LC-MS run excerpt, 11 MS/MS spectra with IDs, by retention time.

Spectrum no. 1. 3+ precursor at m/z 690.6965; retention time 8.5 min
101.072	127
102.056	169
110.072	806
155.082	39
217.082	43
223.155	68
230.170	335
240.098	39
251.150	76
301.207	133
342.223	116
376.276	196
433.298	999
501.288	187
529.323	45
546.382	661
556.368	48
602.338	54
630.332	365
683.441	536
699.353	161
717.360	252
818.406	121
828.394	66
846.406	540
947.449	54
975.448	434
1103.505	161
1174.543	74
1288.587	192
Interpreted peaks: 376.28 = y1 +K(+229.16); 433.30 = y2 +G; 546.38 = y3 +L; 683.44 = y4 +H; 342.22 = y4++; 301.21 = b1 +(+229.16)-A; 501.29 = b3 +AE; 630.33 = b4 +E; 717.36 = b5 +S; 846.41 = b6 +E; 975.45 = b7 +E; 1103.51 = b8 +Q; 1174.54 = b9 +A; 1288.59 = b10 +N; 699.35 = b5-H2O; 828.39 = b6-H2O; 602.34 = a4; 818.41 = a6; 947.45 = a7; 217.08 = int ES; 223.16 = int HL-CO; 251.15 = int HL; 101.07 = Q immonium; 102.06 = E immonium; 110.07 = H immonium; 230.17 = intact tag
Peptide call: (+229.16)-AAEESEEQANVHLGK(+229.16), probability 99%
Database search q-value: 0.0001 | Protein's organism: Danio rerio | Observed mass: 2069.068 Da | Order not shown by the fragments: A2-E3

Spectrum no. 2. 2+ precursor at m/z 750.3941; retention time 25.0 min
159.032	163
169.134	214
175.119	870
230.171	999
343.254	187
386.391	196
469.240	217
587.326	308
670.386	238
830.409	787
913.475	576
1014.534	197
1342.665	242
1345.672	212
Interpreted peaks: 175.12 = y1 +R; 670.39 = y6; 913.48 = y8 +NE; 343.25 = b1 +(+229.16)-I; 587.33 = b3 +ED; 830.41 = b5 +NE; 1014.53 = b7 +LA; 469.24 = y4-NH3; 230.17 = intact tag
Peptide call: (+229.16)-IEDNELAPVDR, probability 99%
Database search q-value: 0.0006 | Protein's organism: Danio rerio | Observed mass: 1498.774 Da | Order not shown by the fragments: E2-D3, N4-E5, L6-A7, P8-D10

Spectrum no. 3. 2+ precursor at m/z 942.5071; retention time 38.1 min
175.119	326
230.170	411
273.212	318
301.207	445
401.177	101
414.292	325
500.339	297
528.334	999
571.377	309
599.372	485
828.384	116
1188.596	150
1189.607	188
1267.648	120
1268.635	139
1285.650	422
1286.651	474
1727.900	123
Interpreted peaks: 175.12 = y1 +R; 1188.60 = y11; 1285.65 = y12 +P; 301.21 = b1 +(+229.16)-A; 414.29 = b2 +L; 528.33 = b3 +N; 599.37 = b4 +A; 401.18 = y3-NH3; 1267.65 = y12-H2O; 1268.64 = y12-NH3; 273.21 = a1; 500.34 = a3; 571.38 = a4; 230.17 = intact tag; 1189.61 = y11 isotope; 1286.65 = y12 isotope
Peptide call: (+229.16)-ALNAPPGTAPISFNER, probability 90%
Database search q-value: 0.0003 | Protein's organism: Danio rerio | Observed mass: 1883.000 Da | Order not shown by the fragments: P6-E15

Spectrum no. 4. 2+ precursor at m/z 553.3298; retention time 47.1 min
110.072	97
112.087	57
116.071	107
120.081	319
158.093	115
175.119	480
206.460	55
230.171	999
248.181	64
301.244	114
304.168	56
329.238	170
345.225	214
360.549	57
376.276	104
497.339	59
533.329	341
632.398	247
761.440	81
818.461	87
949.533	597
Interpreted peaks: 175.12 = y1 +R; 345.23 = y3 +GL; 329.24 = b1 +(+229.16)-V; 533.33 = b3 +FG; 632.40 = b4 +V; 761.44 = b5 +E; 818.46 = b6 +G; 158.09 = y1-NH3; 301.24 = a1; 304.17 = int FGV; 112.09 = R-NH3 immonium; 120.08 = F immonium; 230.17 = intact tag
Peptide call: (+229.16)-VFGVEGLR, probability 99%
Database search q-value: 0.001 | Protein's organism: Danio rerio | Observed mass: 1104.645 Da | Order not shown by the fragments: F2-G3

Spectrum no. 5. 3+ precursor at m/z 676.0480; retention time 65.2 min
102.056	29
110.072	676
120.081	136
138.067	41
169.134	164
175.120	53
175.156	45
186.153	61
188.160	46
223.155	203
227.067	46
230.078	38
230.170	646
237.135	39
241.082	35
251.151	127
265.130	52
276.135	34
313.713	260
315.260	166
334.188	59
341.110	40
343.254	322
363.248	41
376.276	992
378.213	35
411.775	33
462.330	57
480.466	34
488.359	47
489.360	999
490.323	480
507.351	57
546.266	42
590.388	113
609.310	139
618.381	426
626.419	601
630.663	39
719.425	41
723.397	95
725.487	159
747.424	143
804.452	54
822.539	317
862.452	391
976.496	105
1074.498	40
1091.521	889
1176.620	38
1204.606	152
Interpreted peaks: 376.28 = y1 +K(+229.16); 489.36 = y2 +L; 626.42 = y3 +H; 313.71 = y3++; 725.49 = y4 +V; 363.25 = y4++; 822.54 = y5 +P; 411.78 = y5++; 343.25 = b1 +(+229.16)-L; 490.32 = b2 +F; 618.38 = b3 +Q; 747.42 = b4 +E; 862.45 = b5 +D; 976.50 = b6 +N; 1091.52 = b7 +D; 1204.61 = b8 +L; 1074.50 = b7-NH3; 315.26 = a1; 462.33 = a2; 590.39 = a3; 719.43 = a4; 223.16 = int HL-CO; 230.08 = int DN; 237.14 = int VH; 251.15 = int HL; 276.14 = int FQ; 334.19 = int PVH; 102.06 = E immonium; 110.07 = H immonium; 120.08 = F immonium; 230.17 = intact tag
Peptide call: (+229.16)-LFQEDNDLPVHLK(+229.16), probability 99%
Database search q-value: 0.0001 | Protein's organism: Danio rerio | Observed mass: 2025.122 Da | Order not shown by the fragments: none

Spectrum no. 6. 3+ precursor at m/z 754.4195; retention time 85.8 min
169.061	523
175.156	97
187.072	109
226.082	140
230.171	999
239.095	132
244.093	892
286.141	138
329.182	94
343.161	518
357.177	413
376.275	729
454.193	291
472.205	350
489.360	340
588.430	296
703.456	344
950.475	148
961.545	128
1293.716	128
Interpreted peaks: 376.28 = y1 +K(+229.16); 489.36 = y2 +L; 588.43 = y3 +V; 703.46 = y4 +D; 961.55 = y6 +EE; 187.07 = b2 +(+42.01)-SG; 244.09 = b3 +G; 357.18 = b4 +L; 472.21 = b5 +D; 169.06 = b2-H2O; 226.08 = b3-H2O; 454.19 = b5-H2O; 329.18 = a4; 286.14 = int GLD; 343.16 = int GGLD; 230.17 = intact tag
Peptide call: (+42.01)-SGGLDVLQMK(+229.16)EEDVLK(+229.16), probability 99%
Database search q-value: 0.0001 | Protein's organism: Danio rerio | Observed mass: 2260.237 Da | Order not shown by the fragments: S1-G2, V6-K10

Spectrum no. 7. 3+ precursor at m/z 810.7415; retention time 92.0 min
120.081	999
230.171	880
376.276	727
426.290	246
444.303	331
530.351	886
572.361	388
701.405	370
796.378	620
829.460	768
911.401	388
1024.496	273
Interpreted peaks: 796.38 = y7; 911.40 = y8 +D; 1024.50 = y9 +L; 444.30 = b2 +(+229.16)-LT; 572.36 = b3 +Q; 701.41 = b4 +E; 829.46 = b5 +Q; 426.29 = b2-H2O; 120.08 = F immonium; 230.17 = intact tag
Peptide call: (+229.16)-LTQEQLDTFTLDMNAAYAR, probability 90%
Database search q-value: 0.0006 | Protein's organism: Danio rerio | Observed mass: 2429.203 Da | Order not shown by the fragments: L1-T2, L6-T10, M13-R19

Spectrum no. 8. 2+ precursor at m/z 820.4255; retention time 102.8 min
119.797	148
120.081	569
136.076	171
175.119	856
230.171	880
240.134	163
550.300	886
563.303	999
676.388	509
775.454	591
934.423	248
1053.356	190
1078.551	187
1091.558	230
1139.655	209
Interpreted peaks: 175.12 = y1 +R; 550.30 = y4 +FID; 563.30 = b3 +(+229.16)-FAD; 676.39 = b4 +L; 775.45 = b5 +V; 120.08 = F immonium; 230.17 = intact tag
Peptide call: (+229.16)-FADLVAEDFIDR, probability 90%
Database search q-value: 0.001 | Protein's organism: Danio rerio | Observed mass: 1638.836 Da | Order not shown by the fragments: F1-D3, A6-D8, F9-D11

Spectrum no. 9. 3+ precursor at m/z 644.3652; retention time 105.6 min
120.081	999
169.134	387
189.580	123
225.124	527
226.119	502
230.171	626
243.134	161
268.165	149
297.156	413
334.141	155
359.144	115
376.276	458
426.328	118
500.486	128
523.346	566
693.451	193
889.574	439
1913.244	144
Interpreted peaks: 376.28 = y1 +K(+229.16); 523.35 = y2 +F; 693.45 = y4 +AV; 889.57 = y6 +PV; 243.13 = b2 +(+42.01)-SI; 225.12 = b2-H2O; 226.12 = int PQ; 268.17 = int APV; 297.16 = int PQA; 334.14 = int FGE; 120.08 = F immonium; 230.17 = intact tag
Peptide call: (+42.01)-SIFGEVPQAAPVAVFK(+229.16), probability 90%
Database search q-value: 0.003 | Protein's organism: Danio rerio | Observed mass: 1930.074 Da | Order not shown by the fragments: S1-I2, F3-A10, P11-V12, A13-V14

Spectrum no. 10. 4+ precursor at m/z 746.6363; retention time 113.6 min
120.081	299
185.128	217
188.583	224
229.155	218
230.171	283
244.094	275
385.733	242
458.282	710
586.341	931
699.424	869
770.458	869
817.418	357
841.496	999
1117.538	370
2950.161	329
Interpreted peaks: 817.42 = y8; 1117.54 = y10 +YH; 458.28 = b2 +(+229.16)-VE; 586.34 = b3 +Q; 699.42 = b4 +I; 770.46 = b5 +A; 841.50 = b6 +A; 185.13 = int IA; 244.09 = int NE; 230.17 = intact tag
Peptide call: (+229.16)-VEQIAAIAQELNELDYHDAATVNAR, probability 90%
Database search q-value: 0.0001 | Protein's organism: Danio rerio | Observed mass: 2982.516 Da | Order not shown by the fragments: V1-E2, I7-D15, Y16-H17, D18-R25

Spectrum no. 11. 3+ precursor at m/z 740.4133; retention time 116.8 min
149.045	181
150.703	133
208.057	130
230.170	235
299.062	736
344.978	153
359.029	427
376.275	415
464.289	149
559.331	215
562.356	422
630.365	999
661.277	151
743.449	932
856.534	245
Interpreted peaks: 376.28 = y1 +K(+229.16); 562.36 = y2 +W; 559.33 = b3 +(+229.16)-ESL; 630.37 = b4 +A; 743.45 = b5 +I; 856.53 = b6 +L; 230.17 = intact tag
Peptide call: (+229.16)-ESLAILAETGLENSWK(+229.16), probability 90%
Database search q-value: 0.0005 | Protein's organism: Danio rerio | Observed mass: 2218.218 Da | Order not shown by the fragments: E1-L3, A7-S14

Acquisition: Taxon: Danio rerio. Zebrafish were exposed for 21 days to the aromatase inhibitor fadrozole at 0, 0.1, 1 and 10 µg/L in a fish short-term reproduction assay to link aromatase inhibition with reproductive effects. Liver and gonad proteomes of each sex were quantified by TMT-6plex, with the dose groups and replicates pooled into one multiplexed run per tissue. Cleaved with trypsin. Tandem mass spectra were obtained on Q Exactive.